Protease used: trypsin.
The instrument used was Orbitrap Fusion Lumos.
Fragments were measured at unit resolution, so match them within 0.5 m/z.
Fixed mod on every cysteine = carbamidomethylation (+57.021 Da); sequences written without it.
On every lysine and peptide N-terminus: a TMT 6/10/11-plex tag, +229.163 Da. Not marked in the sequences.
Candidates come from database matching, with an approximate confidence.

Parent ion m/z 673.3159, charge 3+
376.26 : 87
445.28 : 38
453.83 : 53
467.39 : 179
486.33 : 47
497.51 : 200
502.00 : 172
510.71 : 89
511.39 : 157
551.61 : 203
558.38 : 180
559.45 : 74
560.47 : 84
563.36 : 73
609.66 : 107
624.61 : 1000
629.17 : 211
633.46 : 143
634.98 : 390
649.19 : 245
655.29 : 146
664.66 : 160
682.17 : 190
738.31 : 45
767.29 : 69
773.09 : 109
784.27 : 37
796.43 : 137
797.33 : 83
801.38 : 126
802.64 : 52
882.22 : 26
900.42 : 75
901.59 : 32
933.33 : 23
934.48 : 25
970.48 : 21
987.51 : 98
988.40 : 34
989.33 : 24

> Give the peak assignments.
376.26 [y4] | 445.28 [y5-H3PO4] | 467.39 [b5^2] | 486.33 [b2] | 510.71 [b6^2] | 551.61 [b7-H2O^2] | 558.38 [y6-H3PO4] | 559.45 [y6-H3PO4 13C] | 560.47 [b7^2] | 624.61 [b8^2] | 633.46 [b3] | 682.17 [b9^2] | 738.31 [b10^2] | 773.09 [b11-H3PO4^2] | 796.43 [b4] | 797.33 [b4 13C] | 801.38 [b12-H3PO4^2 or y8-H3PO4] | 900.42 [y9-H3PO4] | 901.59 [y9-H3PO4 13C] | 933.33 [b5] | 987.51 [y10-H3PO4] | 988.40 [y10-H3PO4 13C]

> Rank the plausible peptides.
QQFYHSVQDLS[+79.9663]GGSR [90%]; alternatively QQFYHSVQDLSGGS[+79.9663]R [10%]
The peaks do not settle the modification site.

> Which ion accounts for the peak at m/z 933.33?
The peak at m/z 933.33 is b5: the first 5 residues (QQFYH), charge 1+.

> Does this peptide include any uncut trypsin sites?
No missed cleavages.

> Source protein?
Serine/threonine-protein kinase A-Raf (ARAF, P10398), residues 152 to 166.

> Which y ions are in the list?
y4.